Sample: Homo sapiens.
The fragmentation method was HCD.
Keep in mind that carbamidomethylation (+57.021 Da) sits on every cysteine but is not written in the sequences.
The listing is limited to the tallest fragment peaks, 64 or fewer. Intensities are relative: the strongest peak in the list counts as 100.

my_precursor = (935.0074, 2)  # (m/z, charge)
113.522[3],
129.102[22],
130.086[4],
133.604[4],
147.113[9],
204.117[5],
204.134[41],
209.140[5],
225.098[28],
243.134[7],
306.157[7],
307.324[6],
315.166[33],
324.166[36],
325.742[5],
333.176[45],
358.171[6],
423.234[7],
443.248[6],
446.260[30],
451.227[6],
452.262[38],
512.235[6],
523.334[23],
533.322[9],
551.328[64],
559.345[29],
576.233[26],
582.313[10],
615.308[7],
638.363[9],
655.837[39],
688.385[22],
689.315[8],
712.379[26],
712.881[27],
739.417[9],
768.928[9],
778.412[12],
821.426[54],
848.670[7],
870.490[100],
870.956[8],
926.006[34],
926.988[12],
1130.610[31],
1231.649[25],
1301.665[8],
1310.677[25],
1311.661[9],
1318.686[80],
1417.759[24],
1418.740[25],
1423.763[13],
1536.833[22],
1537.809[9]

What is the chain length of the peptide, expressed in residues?
19 residues in total.

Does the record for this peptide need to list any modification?
Modifications to report: none.

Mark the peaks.
147.113 y1 +K, 204.134 y2 +G, 333.176 y3 +E, 446.260 y4 +L, 559.345 y5 +L, 688.385 y6 +E, 1130.610 y12, 1231.649 y13 +T, 1318.686 y14 +S, 1417.759 y15 +V, 821.426 y17++ +SH, 870.956 y18++ +V, 452.262 b4, 551.328 b5 +V, 638.363 b6 +S, 739.417 b7 +T, 1310.677 b14, 655.837 b14++, 1423.763 b15 +L, 712.379 b15++, 1536.833 b16 +L, 768.928 b16++, 129.102 y1-H2O, 130.086 y1-NH3, 315.166 y3-H2O, 870.490 y8-H2O, 1301.665 y14-NH3, 1537.809 y16-NH3, 533.322 b5-H2O, 778.412 b8-H2O, 582.313 b13-H2O++, 523.334 a5, 926.006 prec-H2O++, 225.098 int(SH), 243.134 int(LE), 306.157 int(VSH-H2O), 324.166 int(VSH), 423.234 int(VSHV), 443.248 int(SLEL), 712.881 b15++ iso1

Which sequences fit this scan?
KVSHVSTGGGASLELLEGK, probability 99%

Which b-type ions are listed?
b4, b5, b6, b7, b14, b15 and b16.

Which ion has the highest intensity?
The peak at m/z 870.490 is the ion y8-H2O, which here means the last 8 residues (SLELLEGK), charge 1+ after loss of water.

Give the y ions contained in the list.
y1, y2, y3, y4, y5, y6, y12, y13, y14, y15, y17 and y18.

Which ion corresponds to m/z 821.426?
m/z 821.426 is due to y17++, that is, the last 17 residues (SHVSTGGGASLELLEGK), charge 2+.